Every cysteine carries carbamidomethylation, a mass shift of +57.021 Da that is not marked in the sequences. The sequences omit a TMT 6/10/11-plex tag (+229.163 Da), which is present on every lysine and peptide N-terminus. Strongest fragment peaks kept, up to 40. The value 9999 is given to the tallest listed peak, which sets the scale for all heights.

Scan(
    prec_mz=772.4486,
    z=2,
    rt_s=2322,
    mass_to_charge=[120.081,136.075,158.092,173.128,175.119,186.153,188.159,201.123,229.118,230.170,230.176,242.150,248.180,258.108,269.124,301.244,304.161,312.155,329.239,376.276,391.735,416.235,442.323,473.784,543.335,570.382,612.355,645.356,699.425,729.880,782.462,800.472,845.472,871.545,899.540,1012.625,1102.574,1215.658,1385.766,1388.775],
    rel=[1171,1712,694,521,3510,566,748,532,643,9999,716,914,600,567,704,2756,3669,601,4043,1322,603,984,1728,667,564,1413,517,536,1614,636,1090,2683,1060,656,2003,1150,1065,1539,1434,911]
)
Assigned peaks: tag ion (230.170), b(1) (329.239), y(2) (304.161), y(1) (175.119), a(1) (301.244), b(5) (800.472), b(6) (899.540), b(2) (442.323), b(4) (699.425), y(10) (1215.658), b(3) (570.382), b(7) (1012.625), b(5)-18 (782.462), y(9) (1102.574), y(7) (845.472), int LQ (242.150), y(1)-17 (158.092), a(6) (871.545), int VE (229.118), int QE (258.108), y(5) (645.356), int TV (201.123), int TV-28 (173.128)
Putative peptide: VLQETVLVEER - 99%
Precursor mass error: +0.4 ppm
Share of listed intensity explained: 75%
Backbone bonds with an ion: 9 of 10
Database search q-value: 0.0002
Residues the ladder does not order: V8-E9

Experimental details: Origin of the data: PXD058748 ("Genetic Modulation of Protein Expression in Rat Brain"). Organism of origin: Rattus norvegicus. Experimental condition: material: whole brain. Protease used: trypsin. Run on Orbitrap Fusion, fragmented with HCD.